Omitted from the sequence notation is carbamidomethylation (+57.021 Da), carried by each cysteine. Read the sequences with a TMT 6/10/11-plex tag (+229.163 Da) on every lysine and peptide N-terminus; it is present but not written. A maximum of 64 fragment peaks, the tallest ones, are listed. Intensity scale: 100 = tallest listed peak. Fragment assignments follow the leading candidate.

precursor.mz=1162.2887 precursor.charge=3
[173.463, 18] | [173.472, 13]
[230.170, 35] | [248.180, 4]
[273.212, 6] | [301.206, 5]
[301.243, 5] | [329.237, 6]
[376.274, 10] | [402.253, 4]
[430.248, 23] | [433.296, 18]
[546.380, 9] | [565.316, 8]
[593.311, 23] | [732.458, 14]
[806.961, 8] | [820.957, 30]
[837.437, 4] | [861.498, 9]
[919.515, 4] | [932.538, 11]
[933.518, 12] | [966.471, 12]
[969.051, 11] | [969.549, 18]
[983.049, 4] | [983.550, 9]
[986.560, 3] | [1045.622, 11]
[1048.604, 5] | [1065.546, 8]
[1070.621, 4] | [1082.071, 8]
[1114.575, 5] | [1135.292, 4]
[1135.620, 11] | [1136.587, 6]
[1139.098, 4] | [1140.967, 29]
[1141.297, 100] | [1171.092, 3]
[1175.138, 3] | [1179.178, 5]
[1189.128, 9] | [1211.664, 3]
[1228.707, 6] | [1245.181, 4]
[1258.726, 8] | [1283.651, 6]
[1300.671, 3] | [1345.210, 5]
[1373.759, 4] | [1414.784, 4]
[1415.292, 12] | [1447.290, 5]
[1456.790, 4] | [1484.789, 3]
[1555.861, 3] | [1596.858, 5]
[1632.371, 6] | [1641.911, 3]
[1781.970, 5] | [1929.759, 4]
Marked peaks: 230.170: intact tag; 273.212: a1; 301.206: b1; 376.274: y1; 402.253: a2; 430.248: b2; 433.296: y2; 546.380: y3; 565.316: a3; 593.311: b3; 732.458: y4; 820.957: b10^2; 837.437: b5; 861.498: y5; 932.538: y6; 933.518: b12^2; 966.471: b6; 983.049: b13^2; 1045.622: y7; 1065.546: b7; 1136.587: b8; 1140.967: precursor-64^3; 1141.297: precursor-64^3 isotope; 1171.092: b16^2; 1175.138: y16^2; 1258.726: y9; 1283.651: b9; 1373.759: y10; 1456.790: y11-64; 1555.861: y12-64
Matches:
#1 AEYPFEVAFKPQVM(ox)DNVLAEWLGK	0.90
PTMs: oxidation on M14 | Chemical formula: C155[13C]12H253N32[15N]3O43S | Calculated mass: 3483.8721 Da | Error: -8.0 ppm | Explained intensity: 65% | Backbone bonds with an ion: 21 of 23 | Protein: 2,3-bisphosphoglycerate-independent phosphoglycerate mutase (CTHT_0016420, G0S293) | Residues: 299-322 | Species: Chaetomium thermophilum | Order not fixed by the main ion series: P4-F5, P11-Q12

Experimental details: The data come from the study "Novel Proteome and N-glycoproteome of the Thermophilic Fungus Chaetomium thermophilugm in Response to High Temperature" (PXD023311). The sample was sourced from Thermochaetoides thermophila. Sample details: strain: CGMCC 3.17990; material: mycelium; medium: CCM medium; time: 3 days growth; temperature: 30, 50 and 55 °C mixed in one TMT set; fraction: 13. The peptides come from proteins digested with trypsin. MS instrument: Q Exactive Plus | fragmentation: HCD.